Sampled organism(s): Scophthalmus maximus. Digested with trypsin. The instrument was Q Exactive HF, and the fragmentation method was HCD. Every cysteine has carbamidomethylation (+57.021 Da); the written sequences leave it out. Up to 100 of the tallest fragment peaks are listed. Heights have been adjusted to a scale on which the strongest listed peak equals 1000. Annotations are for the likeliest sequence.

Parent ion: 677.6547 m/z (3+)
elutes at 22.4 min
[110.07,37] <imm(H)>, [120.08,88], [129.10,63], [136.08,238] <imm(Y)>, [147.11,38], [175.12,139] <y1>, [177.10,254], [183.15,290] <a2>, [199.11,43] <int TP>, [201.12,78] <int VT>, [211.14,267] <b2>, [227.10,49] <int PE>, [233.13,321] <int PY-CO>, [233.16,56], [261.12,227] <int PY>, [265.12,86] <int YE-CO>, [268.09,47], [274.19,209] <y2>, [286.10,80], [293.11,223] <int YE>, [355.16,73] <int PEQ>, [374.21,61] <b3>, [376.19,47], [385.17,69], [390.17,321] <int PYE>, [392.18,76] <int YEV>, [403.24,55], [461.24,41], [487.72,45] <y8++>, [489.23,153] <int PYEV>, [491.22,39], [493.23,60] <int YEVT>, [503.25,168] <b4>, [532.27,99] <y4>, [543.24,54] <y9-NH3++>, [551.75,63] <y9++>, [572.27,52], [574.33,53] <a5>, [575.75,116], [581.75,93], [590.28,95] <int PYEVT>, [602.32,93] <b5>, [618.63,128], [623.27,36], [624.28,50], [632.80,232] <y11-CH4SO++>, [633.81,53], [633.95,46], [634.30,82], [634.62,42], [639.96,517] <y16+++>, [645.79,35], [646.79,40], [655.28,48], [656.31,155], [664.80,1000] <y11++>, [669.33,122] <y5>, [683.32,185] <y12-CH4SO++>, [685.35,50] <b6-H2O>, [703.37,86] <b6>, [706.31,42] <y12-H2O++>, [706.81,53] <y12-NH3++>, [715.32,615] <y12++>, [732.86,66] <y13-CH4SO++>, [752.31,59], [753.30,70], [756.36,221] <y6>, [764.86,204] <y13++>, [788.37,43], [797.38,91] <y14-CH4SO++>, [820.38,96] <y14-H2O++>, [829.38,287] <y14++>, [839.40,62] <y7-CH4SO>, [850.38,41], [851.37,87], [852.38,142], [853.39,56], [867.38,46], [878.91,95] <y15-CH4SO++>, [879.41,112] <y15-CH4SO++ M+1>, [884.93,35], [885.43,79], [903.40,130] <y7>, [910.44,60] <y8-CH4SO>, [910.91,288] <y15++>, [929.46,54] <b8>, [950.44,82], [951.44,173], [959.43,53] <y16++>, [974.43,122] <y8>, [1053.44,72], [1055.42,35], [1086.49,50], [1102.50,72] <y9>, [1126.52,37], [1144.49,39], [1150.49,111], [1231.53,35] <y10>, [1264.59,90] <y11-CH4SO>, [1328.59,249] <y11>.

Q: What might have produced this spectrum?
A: LPYEVTPEQAM(+15.99)SHEEVR, 99%